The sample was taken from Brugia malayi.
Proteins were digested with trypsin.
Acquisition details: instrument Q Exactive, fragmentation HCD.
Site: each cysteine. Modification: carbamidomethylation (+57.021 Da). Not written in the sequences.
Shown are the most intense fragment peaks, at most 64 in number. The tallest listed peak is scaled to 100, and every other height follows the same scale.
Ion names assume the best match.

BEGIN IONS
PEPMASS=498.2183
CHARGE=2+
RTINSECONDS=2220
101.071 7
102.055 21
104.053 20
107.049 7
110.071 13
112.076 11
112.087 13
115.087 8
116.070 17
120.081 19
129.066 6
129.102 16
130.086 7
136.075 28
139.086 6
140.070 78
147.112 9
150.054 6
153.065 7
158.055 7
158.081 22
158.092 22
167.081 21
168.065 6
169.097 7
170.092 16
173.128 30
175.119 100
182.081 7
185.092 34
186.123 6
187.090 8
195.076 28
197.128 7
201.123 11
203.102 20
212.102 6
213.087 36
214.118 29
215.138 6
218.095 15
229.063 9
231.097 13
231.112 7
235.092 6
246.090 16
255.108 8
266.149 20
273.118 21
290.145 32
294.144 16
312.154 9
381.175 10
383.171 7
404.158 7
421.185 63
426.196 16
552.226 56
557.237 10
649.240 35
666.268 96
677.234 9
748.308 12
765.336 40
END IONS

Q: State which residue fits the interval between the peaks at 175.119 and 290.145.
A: Here the gap is 115.026, a match for aspartate (D) with its residue mass of 115.027.

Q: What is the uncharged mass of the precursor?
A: Neutral mass = 2 × (m/z − 1.00728) = 994.422 Da.

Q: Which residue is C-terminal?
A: Arginine (R)

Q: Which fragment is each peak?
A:
m/z 175.119: y1 +R
m/z 290.145: y2 +D
m/z 421.185: y3 +M
m/z 552.226: y4 +M
m/z 666.268: y5 +N
m/z 765.336: y6 +V
m/z 383.171: y6²⁺
m/z 231.097: b2 +ET
m/z 158.092: y1-NH3
m/z 273.118: y2-NH3
m/z 404.158: y3-NH3
m/z 649.240: y5-NH3
m/z 748.308: y6-NH3
m/z 213.087: b2-H2O
m/z 312.154: b3-H2O
m/z 426.196: b4-H2O
m/z 557.237: b5-H2O
m/z 102.055: a1
m/z 203.102: a2
m/z 173.128: internal TV-CO
m/z 186.123: internal VN-CO
m/z 201.123: internal TV
m/z 214.118: internal VN
m/z 218.095: internal NM-CO
m/z 246.090: internal NM
m/z 104.053: M immonium
m/z 112.087: R-NH3 immonium

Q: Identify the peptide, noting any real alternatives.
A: ETVNMMDR
Assignment confidence: 99%
Alternative assignments: -

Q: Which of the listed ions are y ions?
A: y1, y2, y3, y4, y5 and y6.

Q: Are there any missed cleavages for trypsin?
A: None.

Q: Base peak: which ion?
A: The ion observed at m/z 175.119 is y1. It represents the last residue (R), charge 1+.

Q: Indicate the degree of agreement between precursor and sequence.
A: Error +0.8 ppm vs. calculated m/z 498.2179.